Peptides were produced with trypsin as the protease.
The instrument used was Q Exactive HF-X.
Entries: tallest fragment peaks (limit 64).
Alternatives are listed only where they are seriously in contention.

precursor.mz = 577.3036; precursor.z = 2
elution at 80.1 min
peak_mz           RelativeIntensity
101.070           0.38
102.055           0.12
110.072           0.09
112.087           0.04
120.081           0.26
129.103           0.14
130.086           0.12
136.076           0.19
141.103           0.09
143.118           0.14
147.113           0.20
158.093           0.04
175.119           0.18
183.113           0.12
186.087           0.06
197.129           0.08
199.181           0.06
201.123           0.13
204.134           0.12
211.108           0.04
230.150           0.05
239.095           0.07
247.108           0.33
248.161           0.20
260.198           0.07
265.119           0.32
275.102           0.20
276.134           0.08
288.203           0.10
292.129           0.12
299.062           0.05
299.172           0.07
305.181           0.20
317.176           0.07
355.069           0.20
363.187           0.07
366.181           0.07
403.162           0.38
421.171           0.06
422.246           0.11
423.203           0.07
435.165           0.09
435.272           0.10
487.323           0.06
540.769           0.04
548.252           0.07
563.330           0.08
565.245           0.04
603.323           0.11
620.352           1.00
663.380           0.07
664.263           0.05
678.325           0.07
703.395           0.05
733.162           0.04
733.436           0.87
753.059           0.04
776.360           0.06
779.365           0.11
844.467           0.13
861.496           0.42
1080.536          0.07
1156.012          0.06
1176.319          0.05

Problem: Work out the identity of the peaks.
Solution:
* 620.352 = y5
* 733.436 = y6
* 861.496 = y7
* 403.162 = b3-H2O
* 101.070 = imm Q
* 265.119 = a2
* 120.081 = imm F
* 275.102 = b2-H2O
* 136.076 = imm Y
* 175.119 = y1
* 844.467 = y7-NH3
* 102.055 = a1
* 292.129 = internal-YQ
* 603.323 = y5-NH3
* 288.203 = y2
* 435.272 = y3
* 563.330 = y4
* 276.134 = internal-QF
* 299.172 = internal-QLG
* 421.171 = b3
* 186.087 = internal-GQ
* 112.087 = imm R-NH3
* 158.093 = y1-NH3

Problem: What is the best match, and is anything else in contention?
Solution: EYQLGQFLR [0.99]

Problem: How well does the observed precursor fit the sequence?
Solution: The m/z calculates to 577.3037, so the error is -0.1 ppm.